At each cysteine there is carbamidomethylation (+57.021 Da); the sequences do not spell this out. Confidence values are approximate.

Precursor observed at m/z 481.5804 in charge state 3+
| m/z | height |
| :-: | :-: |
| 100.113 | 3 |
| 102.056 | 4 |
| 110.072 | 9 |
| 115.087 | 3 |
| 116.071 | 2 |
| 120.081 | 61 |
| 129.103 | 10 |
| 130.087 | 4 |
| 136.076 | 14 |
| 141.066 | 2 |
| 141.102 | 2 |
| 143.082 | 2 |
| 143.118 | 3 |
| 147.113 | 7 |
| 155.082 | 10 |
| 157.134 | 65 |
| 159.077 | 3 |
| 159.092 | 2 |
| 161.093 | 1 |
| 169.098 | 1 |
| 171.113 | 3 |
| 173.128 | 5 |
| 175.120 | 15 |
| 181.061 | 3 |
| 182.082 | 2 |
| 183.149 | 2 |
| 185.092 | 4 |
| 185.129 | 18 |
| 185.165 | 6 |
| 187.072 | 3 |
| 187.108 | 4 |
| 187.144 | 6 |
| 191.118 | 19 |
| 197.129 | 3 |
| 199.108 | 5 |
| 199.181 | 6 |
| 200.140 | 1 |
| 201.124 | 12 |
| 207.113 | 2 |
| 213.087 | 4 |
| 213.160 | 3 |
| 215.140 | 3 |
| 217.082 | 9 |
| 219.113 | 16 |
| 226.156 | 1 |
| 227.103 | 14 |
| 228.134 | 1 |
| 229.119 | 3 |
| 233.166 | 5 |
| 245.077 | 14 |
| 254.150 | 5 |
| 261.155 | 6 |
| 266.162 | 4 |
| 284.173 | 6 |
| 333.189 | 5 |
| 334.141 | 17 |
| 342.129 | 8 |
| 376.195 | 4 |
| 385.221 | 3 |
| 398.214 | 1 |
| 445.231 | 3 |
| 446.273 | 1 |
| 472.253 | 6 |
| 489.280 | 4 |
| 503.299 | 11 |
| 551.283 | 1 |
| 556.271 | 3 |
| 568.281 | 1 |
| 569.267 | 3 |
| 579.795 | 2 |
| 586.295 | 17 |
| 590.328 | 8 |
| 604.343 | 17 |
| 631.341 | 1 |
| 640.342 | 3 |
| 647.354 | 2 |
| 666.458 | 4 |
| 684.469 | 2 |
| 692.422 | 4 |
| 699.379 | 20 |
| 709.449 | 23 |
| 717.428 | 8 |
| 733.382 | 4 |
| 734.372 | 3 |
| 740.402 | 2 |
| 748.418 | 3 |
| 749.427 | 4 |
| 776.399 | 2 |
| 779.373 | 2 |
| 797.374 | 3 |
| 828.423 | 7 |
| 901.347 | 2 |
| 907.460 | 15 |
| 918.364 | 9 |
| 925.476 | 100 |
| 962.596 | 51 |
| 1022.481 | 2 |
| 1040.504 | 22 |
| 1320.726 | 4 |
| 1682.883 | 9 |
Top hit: ALFADPEINSTHK (secure, 99%)
Modifications: none | Matched intensity: 56% | Bond coverage: 11 of 12 | Species: Sordaria macrospora
Fragment matches: y_8+ 925.476, a_2+ 157.134, F immonium 120.081, y_9+ 1040.504, y_6+ 699.379, int(FA-CO) 191.118, b_2+ 185.129, y_5+ 586.295, int(FAD) 334.141, int(FA) 219.113, y_8-H2O+ 907.460, int(PE) 227.103, y_1-H2O+ 129.103, H immonium 110.072, int(DPE) 342.129, y_1+ 147.113, y_7+ 828.423, y_4+ 472.253, y_2+ 284.173, int(PE-CO) 199.108, E immonium 102.056, y_1-NH3+ 130.087, int(DP) 213.087, y_2-H2O+ 266.162, int(DP-CO) 185.092, y_10++ 556.271, int(AD) 187.072, y_5-NH3+ 569.267, int(AD-CO) 159.077, y_3+ 385.221, int(IN) 228.134, int(IN-CO) 200.140, y_5-H2O+ 568.281

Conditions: Biological source: Sordaria macrospora. Sample conditions: material: mycelium; medium: Sordaria Westergaard's medium with 50 nM biotin and 40 mg/L arginine; time: 4 days growth; treatment: biotin boost 10 µM, 30 min; extract: biotin affinity purification (Strep-Tactin). Peptides were produced with trypsin as the protease. Data were collected on Q Exactive HF. Charge deconvolution was applied to those fragments whose charge was readable.